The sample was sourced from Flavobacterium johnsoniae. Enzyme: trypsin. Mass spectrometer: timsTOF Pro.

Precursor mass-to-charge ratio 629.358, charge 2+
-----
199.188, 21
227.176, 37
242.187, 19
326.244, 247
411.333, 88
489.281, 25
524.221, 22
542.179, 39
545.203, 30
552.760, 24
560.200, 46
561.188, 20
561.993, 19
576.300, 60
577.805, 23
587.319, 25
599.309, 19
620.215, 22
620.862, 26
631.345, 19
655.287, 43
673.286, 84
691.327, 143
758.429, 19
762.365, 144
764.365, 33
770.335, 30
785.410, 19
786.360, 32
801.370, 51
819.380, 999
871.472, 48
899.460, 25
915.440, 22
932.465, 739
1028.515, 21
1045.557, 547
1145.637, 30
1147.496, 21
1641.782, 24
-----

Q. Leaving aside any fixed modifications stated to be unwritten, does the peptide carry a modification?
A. No, none to report.

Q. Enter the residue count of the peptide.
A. The peptide has 12 residues.

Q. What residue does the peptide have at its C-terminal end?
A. Lysine [K].

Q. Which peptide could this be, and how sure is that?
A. LVLIGADSNDIK
ID confidence: confident, 99%
Competing matches: -

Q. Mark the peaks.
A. int(LI) 227.176 | y2-H2O 242.187 | b3 326.244 | y5 576.300 | y6 691.327 | y7 762.365 | y8-H2O 801.370 | y8 819.380 | y9-NH3 915.440 | y9 932.465 | y10 1045.557

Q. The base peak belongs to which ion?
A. The ion at m/z 819.380 is y8, corresponding to the last 8 residues (GADSNDIK), charge 1+.

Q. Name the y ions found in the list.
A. y5, y6, y7, y8, y9 and y10.